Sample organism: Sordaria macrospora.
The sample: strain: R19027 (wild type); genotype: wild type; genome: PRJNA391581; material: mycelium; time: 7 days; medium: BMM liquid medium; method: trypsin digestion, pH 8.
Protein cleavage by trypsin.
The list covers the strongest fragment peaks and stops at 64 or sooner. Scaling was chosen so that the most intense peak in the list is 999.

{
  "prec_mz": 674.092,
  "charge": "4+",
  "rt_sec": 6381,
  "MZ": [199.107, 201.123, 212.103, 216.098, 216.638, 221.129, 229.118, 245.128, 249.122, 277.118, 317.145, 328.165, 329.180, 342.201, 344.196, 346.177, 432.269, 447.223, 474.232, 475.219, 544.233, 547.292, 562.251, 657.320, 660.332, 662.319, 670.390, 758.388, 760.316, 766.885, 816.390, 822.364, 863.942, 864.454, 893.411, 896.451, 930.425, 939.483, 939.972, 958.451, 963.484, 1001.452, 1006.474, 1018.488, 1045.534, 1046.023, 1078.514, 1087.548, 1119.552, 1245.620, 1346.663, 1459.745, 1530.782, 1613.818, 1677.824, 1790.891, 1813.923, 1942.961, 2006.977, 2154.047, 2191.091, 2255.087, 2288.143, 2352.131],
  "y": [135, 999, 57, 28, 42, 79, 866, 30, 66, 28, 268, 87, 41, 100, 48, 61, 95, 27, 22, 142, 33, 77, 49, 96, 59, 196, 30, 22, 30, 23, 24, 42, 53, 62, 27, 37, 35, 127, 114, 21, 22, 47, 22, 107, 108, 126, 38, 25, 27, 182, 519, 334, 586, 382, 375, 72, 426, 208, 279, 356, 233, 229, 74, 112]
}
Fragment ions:
mz,ion
432.269,y3 +TRR
216.638,y3++
547.292,y4 +D
662.319,y5 +D
474.232,y8++ +AVD
1018.488,y9 +A
1245.620,y11 +NL
1346.663,y12 +T
1459.745,y13 +L
1530.782,y14 +A
1677.824,y15 +M[+15.9949]
1790.891,y16 +L
939.483,y17++ +S
2006.977,y18 +E
2154.047,y19 +F
2255.087,y20 +T
2352.131,y21 +P
229.118,b2 +DL
342.201,b3 +L
760.316,y6-NH3
930.425,y8-NH3
1001.452,y9-NH3
1613.818,y15-CH4SO
2191.091,y20-CH4SO
1119.552,y20-NH3++
2288.143,y21-CH4SO
201.123,a2
199.107,internal-PT
216.098,internal-TN
221.129,internal-TF-CO
249.122,internal-TF
277.118,internal-FE
328.165,internal-PTF-H2O
329.180,internal-LTN
346.177,internal-PTF
475.219,internal-PTFE
562.251,internal-PTFES
Peptide: DLLPTFESLM[+15.9949]ALTNLAAVDDDTRR 99%
Calculated mass: 2692.3378 Da; Backbone bonds with an ion: 17 of 23; Protein's organism: Sordaria macrospora; Neutral mass: 2692.339 Da; Order not shown by the fragments: D1-L2, N14-L15, A17-D19, T22-R24